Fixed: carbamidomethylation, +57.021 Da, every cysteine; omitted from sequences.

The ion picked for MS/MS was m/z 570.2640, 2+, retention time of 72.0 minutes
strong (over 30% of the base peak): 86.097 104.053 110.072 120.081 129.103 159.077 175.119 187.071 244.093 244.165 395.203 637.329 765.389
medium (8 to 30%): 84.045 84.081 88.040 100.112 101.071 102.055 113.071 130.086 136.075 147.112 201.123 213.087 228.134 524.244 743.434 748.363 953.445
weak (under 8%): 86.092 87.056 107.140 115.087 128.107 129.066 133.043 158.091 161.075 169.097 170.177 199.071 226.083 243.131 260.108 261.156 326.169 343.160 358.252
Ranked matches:
  DAGMQLQ[+0.9840]GYR (very likely)
Formula: C47H74N14O17S; Theoretical neutral mass: 1138.5077 Da; Precursor mass error: +5.0 ppm; Intensity explained: 62%; Backbone bonds with an ion: 7 of 9; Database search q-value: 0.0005; Protein's organism: Mus musculus; Stretches of unproven order: D1-A2, G8-Y9
Annotated peaks:
  84.05 Q-NH3 immonium
  86.10 L/I immonium
  88.04 a1
  101.07 Q immonium
  104.05 M immonium
  129.07 int. AG
  136.08 Y immonium
  158.09 y1-NH3
  159.08 a2
  175.12 y1
  187.07 b2
  226.08 b3-H2O
  244.09 b3
  260.11 int. MQ
  395.20 y3
  524.24 y4
  637.33 y5
  748.36 y6-NH3
  765.39 y6
  953.45 y8

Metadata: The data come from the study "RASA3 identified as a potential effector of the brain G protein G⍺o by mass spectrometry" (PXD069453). Derived from Mus musculus. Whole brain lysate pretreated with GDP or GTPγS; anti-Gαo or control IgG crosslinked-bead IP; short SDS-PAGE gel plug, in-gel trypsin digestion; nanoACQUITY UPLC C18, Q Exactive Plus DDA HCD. Sample details: material: whole brain lysate immunoprecipitate; treatment: control IgG IP; extract: gel plug in-gel tryptic digest. Enzymatic digestion was performed using trypsin. Spectra were acquired on Q Exactive Plus.